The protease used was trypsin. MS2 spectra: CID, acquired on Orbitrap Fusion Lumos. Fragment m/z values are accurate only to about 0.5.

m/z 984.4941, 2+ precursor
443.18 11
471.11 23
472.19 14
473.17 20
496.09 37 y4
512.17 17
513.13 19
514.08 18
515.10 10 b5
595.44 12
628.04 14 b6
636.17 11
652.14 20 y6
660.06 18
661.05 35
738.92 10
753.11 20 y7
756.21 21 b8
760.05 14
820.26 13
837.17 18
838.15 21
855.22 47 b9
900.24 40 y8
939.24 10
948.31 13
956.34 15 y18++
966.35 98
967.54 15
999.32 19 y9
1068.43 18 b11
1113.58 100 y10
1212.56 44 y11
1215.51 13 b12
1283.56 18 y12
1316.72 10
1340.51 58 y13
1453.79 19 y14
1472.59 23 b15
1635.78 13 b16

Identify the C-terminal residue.
Arginine (R).

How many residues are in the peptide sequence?
Its length is 19 residues.

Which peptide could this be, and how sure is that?
GQVTELGAVNVM[Oxidation]TGVYTGR
Confidence in the match: 0.99

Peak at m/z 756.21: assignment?
The annotation at m/z 756.21 is b8, which stands for the first 8 residues (GQVTELGA), charge 1+.

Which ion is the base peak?
m/z 1113.58 represents y10, namely the last 10 residues (NVMTGVYTGR), charge 1+.